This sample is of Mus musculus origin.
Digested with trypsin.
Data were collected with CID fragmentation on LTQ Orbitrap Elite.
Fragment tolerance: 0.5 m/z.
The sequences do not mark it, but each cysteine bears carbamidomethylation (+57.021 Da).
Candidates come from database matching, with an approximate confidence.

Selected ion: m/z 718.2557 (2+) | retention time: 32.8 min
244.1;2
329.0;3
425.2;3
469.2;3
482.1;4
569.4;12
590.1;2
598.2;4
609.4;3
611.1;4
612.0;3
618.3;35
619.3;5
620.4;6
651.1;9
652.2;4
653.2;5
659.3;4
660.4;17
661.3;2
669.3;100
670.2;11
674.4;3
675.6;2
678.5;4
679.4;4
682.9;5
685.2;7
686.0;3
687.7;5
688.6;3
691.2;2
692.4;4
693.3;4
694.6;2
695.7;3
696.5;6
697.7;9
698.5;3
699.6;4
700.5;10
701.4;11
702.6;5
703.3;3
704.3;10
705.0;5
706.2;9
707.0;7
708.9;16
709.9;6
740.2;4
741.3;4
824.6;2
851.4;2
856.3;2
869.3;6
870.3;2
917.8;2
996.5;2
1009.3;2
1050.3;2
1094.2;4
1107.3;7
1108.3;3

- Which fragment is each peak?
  {"244.1": "y(2)+ +PK", "425.2": "y(3)+ +T[Phospho]", "482.1": "y(4)+ +G", "740.2": "y(6)+ +EE", "869.3": "y(7)+ +E", "1050.3": "y(8)+ +T[Phospho]", "1107.3": "y(9)+ +G", "618.3": "y(11)++ +GA", "329.0": "b(4)+", "851.4": "y(7)-H2O+", "1009.3": "y(9)-H3PO4+", "569.4": "y(11)-H3PO4++", "469.2": "b(6)-H3PO4+", "598.2": "b(7)-H3PO4+", "856.3": "b(9)-H3PO4+", "1094.2": "b(11)-H3PO4+", "669.3": "prec-H3PO4++", "870.3": "y(7)+ isotope", "1108.3": "y(9)+ isotope"}

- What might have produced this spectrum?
  AEGAGT[Phospho]EEEGT[Phospho]PK
Certainty: confident, 99%

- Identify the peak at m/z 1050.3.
  The signal at m/z 1050.3 is annotated y(8)+: the last 8 residues (TEEEGTPK), charge 1+.